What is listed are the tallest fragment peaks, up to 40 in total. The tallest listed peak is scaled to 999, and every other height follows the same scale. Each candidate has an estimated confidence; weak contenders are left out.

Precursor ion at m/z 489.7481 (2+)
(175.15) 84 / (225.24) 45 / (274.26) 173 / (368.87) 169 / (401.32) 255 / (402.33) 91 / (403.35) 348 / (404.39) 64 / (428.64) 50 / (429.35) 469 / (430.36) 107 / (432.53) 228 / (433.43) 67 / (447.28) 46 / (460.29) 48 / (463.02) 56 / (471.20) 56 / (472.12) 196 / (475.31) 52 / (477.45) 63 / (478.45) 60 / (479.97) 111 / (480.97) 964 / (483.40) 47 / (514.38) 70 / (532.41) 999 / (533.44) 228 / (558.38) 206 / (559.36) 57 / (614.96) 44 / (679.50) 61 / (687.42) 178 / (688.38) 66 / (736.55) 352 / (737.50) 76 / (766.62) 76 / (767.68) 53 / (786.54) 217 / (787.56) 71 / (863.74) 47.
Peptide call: ELGFEEVR
Probability: 99%
PTMs: none
Chemical formula: C43H67N11O15
Mass error: -0.2 ppm
Share of listed intensity explained: 74%
Bonds covered: 6 of 7
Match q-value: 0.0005
Protein match: Peptidase M16C associated domain-containing protein (SELMODRAFT_419272, D8S8E0)
Taxon: Selaginella moellendorffii
Precursor neutral mass: 977.482 Da
Marked peaks: {"y1+": 175.15, "b2-H2O+": 225.24, "y2+": 274.26, "y6++": 368.87, "y3+": 403.35, "y3+ isotope": 404.39, "b4-H2O+": 429.35, "b4-H2O+ isotope": 430.36, "b4+": 447.28, "parent-H2O++": 480.97, "y4-H2O+": 514.38, "y4+": 532.41, "y4+ isotope": 533.44, "b5-H2O+": 558.38, "y5+": 679.50, "b6-H2O+": 687.42, "y6+": 736.55, "y6+ isotope": 737.50, "b7-H2O+": 786.54, "b7-H2O+ isotope": 787.56}

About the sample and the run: Material from Selaginella moellendorffii was analysed. Sample conditions: run type: fraction series; material: green tissue; extract: native protein extract, size exclusion chromatography; fraction: SEC fraction 20. The proteins underwent trypsin digestion. Acquisition was done on Orbitrap Fusion Lumos. MS2 resolution: low (0.5 m/z tolerance).